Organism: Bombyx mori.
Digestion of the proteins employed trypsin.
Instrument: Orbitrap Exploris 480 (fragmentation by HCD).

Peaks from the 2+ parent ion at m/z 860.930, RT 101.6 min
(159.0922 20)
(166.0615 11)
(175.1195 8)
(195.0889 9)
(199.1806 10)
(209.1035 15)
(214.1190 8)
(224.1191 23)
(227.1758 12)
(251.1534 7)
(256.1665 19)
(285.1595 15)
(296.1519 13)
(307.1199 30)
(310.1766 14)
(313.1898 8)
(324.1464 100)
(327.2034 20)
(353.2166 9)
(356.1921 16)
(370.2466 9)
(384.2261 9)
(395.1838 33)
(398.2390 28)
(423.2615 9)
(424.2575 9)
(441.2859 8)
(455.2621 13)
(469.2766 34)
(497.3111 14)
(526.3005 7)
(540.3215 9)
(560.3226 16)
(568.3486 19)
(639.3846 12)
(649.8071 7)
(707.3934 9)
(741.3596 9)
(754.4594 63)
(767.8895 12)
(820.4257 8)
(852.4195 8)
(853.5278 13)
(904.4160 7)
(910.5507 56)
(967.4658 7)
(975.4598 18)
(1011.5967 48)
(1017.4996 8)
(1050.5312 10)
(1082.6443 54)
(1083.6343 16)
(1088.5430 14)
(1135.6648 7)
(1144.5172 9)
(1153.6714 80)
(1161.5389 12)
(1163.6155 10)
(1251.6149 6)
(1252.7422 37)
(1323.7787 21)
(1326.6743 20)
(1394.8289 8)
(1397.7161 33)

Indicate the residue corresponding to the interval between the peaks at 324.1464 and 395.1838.
They sit 71.0374 apart, and that matches alanine (A) (residue mass 71.0371).

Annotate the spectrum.
imm W (159.0922), a2 (296.1519), y2 (310.1766), b2 (324.1464), b3 (395.1838), y3 (423.2615), y4 (560.3226), b10^2+ (649.8071), y5 (707.3934), y12^2+ (767.8895), p-NH3^2+ (852.4195), y8 (1050.5312), b9 (1161.5389), y9 (1163.6155), y10 (1326.6743), y11 (1397.7161)

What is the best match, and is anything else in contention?
WHAYIDDIFHLYK
Certainty: 99%
Close rivals: n/a
Further peaks fit a co-eluting peptide: AALAAAVAATGVPALVQAR/2 at m/z 861.01, with y1 (175.1195), b3 (256.1665), b4 (327.2034), b5 (398.2390), b6 (469.2766), b7 (568.3486), b8 (639.3846), y7 (754.4594), y8 (853.5278), y9 (910.5507), y10 (1011.5967), y12 (1153.6714), y13 (1252.7422), y14 (1323.7787)